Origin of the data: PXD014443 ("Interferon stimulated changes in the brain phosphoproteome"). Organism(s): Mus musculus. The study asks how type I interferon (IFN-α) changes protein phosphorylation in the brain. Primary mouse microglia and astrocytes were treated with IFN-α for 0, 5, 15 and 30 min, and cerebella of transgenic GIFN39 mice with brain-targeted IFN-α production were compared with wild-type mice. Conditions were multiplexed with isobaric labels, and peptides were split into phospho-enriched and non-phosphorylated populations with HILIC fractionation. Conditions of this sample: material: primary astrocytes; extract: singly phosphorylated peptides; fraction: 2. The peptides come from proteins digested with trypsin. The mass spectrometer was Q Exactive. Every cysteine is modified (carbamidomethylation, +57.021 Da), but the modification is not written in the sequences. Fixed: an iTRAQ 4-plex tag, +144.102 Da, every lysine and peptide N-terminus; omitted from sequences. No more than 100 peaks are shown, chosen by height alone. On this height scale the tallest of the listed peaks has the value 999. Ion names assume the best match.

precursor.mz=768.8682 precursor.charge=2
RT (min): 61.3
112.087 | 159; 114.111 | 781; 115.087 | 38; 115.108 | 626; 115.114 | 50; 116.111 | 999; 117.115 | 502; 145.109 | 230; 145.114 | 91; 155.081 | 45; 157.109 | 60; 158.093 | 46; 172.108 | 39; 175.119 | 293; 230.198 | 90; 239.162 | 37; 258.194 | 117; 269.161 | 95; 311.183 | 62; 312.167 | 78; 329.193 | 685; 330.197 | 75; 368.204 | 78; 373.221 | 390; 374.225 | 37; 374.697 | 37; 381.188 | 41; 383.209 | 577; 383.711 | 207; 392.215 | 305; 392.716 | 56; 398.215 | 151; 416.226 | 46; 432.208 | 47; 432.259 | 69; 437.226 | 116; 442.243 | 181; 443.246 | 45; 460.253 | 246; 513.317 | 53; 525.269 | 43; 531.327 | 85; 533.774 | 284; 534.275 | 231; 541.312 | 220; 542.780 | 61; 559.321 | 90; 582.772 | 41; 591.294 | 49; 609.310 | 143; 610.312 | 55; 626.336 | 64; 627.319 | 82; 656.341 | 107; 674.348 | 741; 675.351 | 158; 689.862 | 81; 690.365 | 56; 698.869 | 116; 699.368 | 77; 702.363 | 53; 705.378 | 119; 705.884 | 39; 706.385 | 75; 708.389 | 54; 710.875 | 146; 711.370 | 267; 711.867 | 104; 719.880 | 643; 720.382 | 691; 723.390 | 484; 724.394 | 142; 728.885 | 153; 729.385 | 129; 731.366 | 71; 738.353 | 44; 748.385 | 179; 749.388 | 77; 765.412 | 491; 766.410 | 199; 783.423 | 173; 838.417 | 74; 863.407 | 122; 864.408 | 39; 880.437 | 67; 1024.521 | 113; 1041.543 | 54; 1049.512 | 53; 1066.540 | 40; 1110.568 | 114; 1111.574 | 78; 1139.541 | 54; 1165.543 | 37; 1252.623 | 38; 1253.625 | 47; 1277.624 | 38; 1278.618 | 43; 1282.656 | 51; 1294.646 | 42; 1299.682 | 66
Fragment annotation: imm. R-NH3 112.087 | tag reporter 114.111 | tag reporter 115.108 | tag reporter 115.114 | tag reporter 116.111 | tag reporter 117.115 | whole tag 145.109 | internal-GP 155.081 | y1-H2O 157.109 | y1-NH3 158.093 | y1 175.119 | a1 230.198 | b1 258.194 | y3-H2O 311.183 | y3-NH3 312.167 | y3 329.193 | y3 isotope 330.197 | internal-GPGR 368.204 | b2 373.221 | b2 isotope 374.225 | y8-H3PO4^2 383.209 | y8-H3PO4^2 isotope 383.711 | y4-H3PO4 398.215 | a3 432.259 | b3-H2O 442.243 | b3-H2O isotope 443.246 | b3 460.253 | a4 531.327 | y11-H3PO4^2 533.774 | y11-H3PO4^2 isotope 534.275 | b4-H2O 541.312 | b4 559.321 | b5-H2O 656.341 | b5 674.348 | b5 isotope 675.351 | y7-H3PO4 708.389 | parent-H3PO4^2 719.880 | parent-H3PO4^2 isotope 720.382 | b6 731.366 | y8-H3PO4 765.412 | y8-H3PO4 isotope 766.410 | y9-H3PO4 880.437 | b9-NH3 1024.521 | b9 1041.543 | y11-H3PO4 1066.540 | b10-H3PO4 1110.568 | b10-H3PO4 isotope 1111.574
Proposed sequence: LDSVDGPGRS(ph)PGR, confident
Modified residues: phosphorylation on S10; Elemental formula: C57[13C]3H102N20[15N]O24P; Precursor error: +0.2 ppm; Intensity explained: 71%; Bonds covered: 9 of 12; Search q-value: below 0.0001; Protein match: Tensin-3 (Tns3, Q5SSZ5); Location: 743-755; Species: Mus musculus; Observed mass: 1535.722 Da; Stretches of unproven order: P7-R9, P11-G12